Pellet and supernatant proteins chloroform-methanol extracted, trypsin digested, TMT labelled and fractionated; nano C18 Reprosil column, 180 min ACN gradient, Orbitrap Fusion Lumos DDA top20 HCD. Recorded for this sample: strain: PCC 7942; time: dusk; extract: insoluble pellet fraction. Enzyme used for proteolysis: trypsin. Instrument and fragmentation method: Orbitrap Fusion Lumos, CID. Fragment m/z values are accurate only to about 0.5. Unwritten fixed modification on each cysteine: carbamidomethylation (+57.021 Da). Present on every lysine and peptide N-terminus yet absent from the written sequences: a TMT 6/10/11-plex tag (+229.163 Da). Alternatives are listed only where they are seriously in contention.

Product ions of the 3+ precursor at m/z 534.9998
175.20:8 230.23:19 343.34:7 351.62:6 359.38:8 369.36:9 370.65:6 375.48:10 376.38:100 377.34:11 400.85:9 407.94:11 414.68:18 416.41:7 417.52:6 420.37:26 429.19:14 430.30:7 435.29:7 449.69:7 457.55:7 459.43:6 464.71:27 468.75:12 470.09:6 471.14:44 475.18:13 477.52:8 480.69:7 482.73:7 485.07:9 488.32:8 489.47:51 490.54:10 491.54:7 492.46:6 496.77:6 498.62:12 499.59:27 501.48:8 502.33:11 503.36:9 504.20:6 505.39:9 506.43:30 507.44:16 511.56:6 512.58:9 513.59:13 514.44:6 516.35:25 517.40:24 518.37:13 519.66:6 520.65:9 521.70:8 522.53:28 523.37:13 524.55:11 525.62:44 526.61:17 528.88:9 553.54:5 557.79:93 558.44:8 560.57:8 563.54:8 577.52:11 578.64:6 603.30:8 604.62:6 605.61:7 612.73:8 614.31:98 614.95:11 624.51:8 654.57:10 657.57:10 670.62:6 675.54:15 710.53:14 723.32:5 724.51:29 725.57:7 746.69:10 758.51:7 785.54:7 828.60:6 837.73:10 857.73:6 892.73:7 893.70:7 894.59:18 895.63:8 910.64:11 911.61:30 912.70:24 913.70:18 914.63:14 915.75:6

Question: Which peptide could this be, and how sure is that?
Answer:
  LSQVTVADALK, probability 99%

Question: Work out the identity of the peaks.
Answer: y1 = 376.38, b10++ = 614.31, b9++ = 557.79, y2 = 489.47, b8++ = 522.53, y4 = 675.54, y1 isotope = 377.34, b4 or y4-H2O = 657.57, y2 isotope = 490.54, y5 = 746.69, y1-NH3 = 359.38, b3 = 558.44, y3 = 560.57, b1 = 343.34, b5 = 758.51, b6 = 857.73

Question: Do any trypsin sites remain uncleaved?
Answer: Count: 0.

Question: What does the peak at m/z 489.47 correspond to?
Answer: Peak at m/z 489.47, assigned y2: the last 2 residues (LK), charge 1+.

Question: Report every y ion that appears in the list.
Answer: y1, y2, y3, y4 and y5.